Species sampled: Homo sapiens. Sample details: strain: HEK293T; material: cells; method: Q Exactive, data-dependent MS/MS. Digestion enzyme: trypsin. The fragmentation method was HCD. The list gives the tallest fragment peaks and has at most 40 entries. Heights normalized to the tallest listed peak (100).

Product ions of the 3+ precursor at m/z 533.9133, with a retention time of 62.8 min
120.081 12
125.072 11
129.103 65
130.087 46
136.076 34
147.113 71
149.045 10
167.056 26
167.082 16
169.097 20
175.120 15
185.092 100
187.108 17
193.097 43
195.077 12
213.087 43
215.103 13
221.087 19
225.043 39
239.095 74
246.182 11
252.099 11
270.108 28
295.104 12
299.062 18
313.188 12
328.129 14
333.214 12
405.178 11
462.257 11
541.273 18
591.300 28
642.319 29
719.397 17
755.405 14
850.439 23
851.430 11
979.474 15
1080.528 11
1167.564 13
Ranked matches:
* DPGYSTEMKEESVK | high
PTMs: none
Theoretical neutral mass: 1598.7134 Da
Precursor mass error: +2.9 ppm
Explained intensity: 60%
Bond coverage: 12 of 13
Protein: Mitochondrial enolase superfamily member 1 (ENOSF1, Q7L5Y1)
Position in protein: 411-424
Matched peaks:
120.081 12 unassigned
125.072 11 unassigned
129.103 65 y1-H2O
130.087 46 y1-NH3
136.076 34 immonium Y
147.113 71 y1
149.045 10 unassigned
167.056 26 unassigned
167.082 16 unassigned
169.097 20 int. SV-H2O
175.120 15 unassigned
185.092 100 a2
187.108 17 int. SV
193.097 43 unassigned
195.077 12 b2-H2O
213.087 43 b2
215.103 13 unassigned
221.087 19 unassigned
225.043 39 unassigned
239.095 74 unassigned
246.182 11 y2
252.099 11 b3-H2O
270.108 28 b3
295.104 12 unassigned
299.062 18 unassigned
313.188 12 unassigned
328.129 14 unassigned
333.214 12 y3
405.178 11 int. PGYS
462.257 11 y4
541.273 18 unassigned
591.300 28 y5
642.319 29 unassigned
719.397 17 y6
755.405 14 unassigned
850.439 23 y7
851.430 11 unassigned
979.474 15 y8
1080.528 11 y9
1167.564 13 y10